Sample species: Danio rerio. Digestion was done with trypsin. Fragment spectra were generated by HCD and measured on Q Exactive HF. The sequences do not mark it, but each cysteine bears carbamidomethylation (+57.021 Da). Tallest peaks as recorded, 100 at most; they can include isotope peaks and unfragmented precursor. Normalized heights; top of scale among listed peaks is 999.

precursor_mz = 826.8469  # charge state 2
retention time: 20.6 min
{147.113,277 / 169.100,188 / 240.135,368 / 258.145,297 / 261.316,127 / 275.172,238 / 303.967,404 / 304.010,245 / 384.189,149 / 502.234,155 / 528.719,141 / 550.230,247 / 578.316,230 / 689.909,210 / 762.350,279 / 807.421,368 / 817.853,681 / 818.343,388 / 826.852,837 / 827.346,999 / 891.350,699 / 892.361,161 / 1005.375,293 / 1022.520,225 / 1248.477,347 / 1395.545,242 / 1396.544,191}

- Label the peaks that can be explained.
  147.113 is y1, 275.172 is y2, 550.230 is y4, 891.350 is y7, 1248.477 is y10, 1395.545 is y11, 258.145 is b2, 762.350 is b6, 240.135 is b2-H2O, 502.234 is b4-H2O, 817.853 is precursor-H2O++, 818.343 is precursor-NH3++, 826.852 is precursor++, 892.361 is y7 13C, 1396.544 is y11 13C

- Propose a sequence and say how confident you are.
  EKFDQNPEDCDQK [very high]

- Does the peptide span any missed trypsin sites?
  The peptide has 1, after K2.

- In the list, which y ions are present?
  y1, y2, y4, y7, y10 and y11.

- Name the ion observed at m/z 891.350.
  The annotation at m/z 891.350 is y7, which stands for the last 7 residues (PEDCDQK), charge 1+.